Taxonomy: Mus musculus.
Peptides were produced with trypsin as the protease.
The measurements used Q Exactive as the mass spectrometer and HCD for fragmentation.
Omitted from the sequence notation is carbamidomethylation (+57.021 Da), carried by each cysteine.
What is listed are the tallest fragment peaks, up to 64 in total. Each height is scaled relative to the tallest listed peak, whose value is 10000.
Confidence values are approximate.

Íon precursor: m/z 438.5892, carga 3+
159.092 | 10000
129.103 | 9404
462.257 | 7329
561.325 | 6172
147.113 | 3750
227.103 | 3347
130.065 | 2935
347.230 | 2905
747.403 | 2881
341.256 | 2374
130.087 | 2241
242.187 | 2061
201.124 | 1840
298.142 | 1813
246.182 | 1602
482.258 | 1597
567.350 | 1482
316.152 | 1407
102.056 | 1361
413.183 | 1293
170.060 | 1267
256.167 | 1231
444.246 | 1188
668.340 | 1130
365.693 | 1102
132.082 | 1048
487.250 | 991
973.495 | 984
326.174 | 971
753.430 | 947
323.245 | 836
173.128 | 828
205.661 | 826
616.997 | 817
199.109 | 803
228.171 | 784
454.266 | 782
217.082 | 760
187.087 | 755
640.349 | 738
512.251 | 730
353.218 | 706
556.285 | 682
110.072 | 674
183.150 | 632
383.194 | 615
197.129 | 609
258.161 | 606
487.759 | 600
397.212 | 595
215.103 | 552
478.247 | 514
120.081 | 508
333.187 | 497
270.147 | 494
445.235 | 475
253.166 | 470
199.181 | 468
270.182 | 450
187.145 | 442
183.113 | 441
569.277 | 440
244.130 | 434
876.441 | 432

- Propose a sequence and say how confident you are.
  LKVPEWVDTVK
Confidence: 99%

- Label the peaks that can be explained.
  159.092 = imm W, 129.103 = y1-H2O, 462.257 = y4, 561.325 = y5, 147.113 = y1, 227.103 = int. PE, 347.230 = y3, 747.403 = y6, 341.256 = b3, 130.087 = y1-NH3, 242.187 = b2, 201.124 = int. TV, 298.142 = int. VDT-H2O, 246.182 = y2, 567.350 = b5, 316.152 = int. VDT, 102.056 = imm E, 413.183 = int. PEW, 444.246 = y4-H2O, 365.693 = y6-NH3++, 487.250 = y8++, 973.495 = y8, 326.174 = int. VPE, 753.430 = b6, 323.245 = b3-H2O, 173.128 = int. TV-CO, 199.109 = int. PE-CO, 228.171 = y2-H2O, 454.266 = int. KVPE, 217.082 = int. DT, 512.251 = int. VPEW, 197.129 = int. VP, 215.103 = int. VD, 478.247 = y8-H2O++, 183.113 = int. TV-H2O, 876.441 = y7

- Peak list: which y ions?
  y1, y2, y3, y4, y5, y6, y7 and y8.

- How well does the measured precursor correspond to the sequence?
  The mass error is +5.1 ppm, as the calculated m/z is 438.5870.

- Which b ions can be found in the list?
  b2, b3, b5 and b6.